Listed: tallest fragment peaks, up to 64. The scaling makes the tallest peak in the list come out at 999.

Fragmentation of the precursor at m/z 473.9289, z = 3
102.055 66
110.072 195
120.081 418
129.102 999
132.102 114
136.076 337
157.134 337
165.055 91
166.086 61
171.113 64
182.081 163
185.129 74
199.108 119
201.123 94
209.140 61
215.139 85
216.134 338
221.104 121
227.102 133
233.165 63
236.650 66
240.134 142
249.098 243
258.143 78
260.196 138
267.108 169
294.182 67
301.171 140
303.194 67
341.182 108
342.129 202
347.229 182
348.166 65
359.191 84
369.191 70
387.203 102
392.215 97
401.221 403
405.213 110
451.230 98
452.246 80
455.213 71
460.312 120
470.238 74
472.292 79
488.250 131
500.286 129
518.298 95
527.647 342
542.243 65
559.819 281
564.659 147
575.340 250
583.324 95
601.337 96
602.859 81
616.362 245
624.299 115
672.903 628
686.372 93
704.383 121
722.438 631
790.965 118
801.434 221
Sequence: EKFITPEDLSKL
Confidence: 99%
Modifications: none
Formula: C65H106N14O21
Monoisotopic mass: 1418.7657 Da
Mass error: -0.6 ppm
Intensity explained: 32%
Cleavages seen: 10 of 11
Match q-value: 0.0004
Species: Homo sapiens
Precursor neutral mass: 1418.765 Da
Stretches of unproven order: E1-K2
Peak assignments: {"y1": 132.102, "y2": 260.196, "y3": 347.229, "y4": 460.312, "y5": 575.340, "y6": 704.383, "y7": 801.434, "y7^2": 401.221, "b2": 258.143, "b3": 405.213, "b4": 518.298, "y6-H2O": 686.372, "y7-H2O^2": 392.215, "b2-H2O": 240.134, "b3-H2O": 387.203, "b4-H2O": 500.286, "b5-H2O": 601.337, "b5-H2O^2": 301.171, "a1": 102.055, "PED internal": 342.129, "PEDL internal": 455.213, "PEDLS internal": 542.243, "immonium F": 120.081}

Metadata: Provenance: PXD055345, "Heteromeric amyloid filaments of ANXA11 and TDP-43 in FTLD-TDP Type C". The sample under study is from Homo sapiens. Sample details: material: prefrontal cortex, sarkosyl-insoluble filament extract; clinical group: FTLD-TDP type C; extract: sarkosyl-insoluble, chymotrypsin digest; fraction: 3. Peptides were generated by digestion with chymotrypsin. Tandem mass spectra were obtained on Q Exactive Plus by means of HCD fragmentation.